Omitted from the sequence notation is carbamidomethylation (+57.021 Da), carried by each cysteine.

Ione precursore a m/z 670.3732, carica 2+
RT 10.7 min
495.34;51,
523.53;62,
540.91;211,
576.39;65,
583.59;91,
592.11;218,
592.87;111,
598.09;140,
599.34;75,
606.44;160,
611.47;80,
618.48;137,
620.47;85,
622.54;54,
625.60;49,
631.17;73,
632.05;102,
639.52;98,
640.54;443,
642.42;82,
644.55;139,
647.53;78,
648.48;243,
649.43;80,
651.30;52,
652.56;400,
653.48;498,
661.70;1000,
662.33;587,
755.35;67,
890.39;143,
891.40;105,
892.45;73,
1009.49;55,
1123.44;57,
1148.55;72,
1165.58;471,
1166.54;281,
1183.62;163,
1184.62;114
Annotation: 661.70: parent-H2O(2+), 662.33: parent-NH3(2+), 1165.58: b10, 1166.54: b10+i, 540.91: y9(2+), 606.44: y10(2+), 583.59: b10(2+), 642.42: y5-NH3, 1148.55: b10-NH3, 755.35: y6-NH3, 1009.49: b9
Candidate: KMGNHLTNLRR
Reliability: 0.90
Alternative assignments: -
Elemental formula: C55H98N22O15S; Monoisotopic mass: 1338.7303 Da; Precursor error: +1.2 ppm; Share of listed intensity explained: 44%; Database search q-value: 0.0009; Neutral mass: 1338.732 Da; Residues whose order the peaks leave open: G3-L9

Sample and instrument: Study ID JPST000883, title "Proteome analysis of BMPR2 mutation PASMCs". The sample was sourced from Mus musculus. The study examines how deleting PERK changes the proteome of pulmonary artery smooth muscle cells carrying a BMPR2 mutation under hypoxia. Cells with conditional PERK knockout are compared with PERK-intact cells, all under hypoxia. The sample: material: pulmonary artery smooth muscle cells; genotype: BMPR2 mutant, PERK conditional knockout; treatment: hypoxia. The proteins were cleaved with trypsin. These spectra were measured on Orbitrap Fusion ETD. The fragment scans are low resolution (about ±0.5 m/z).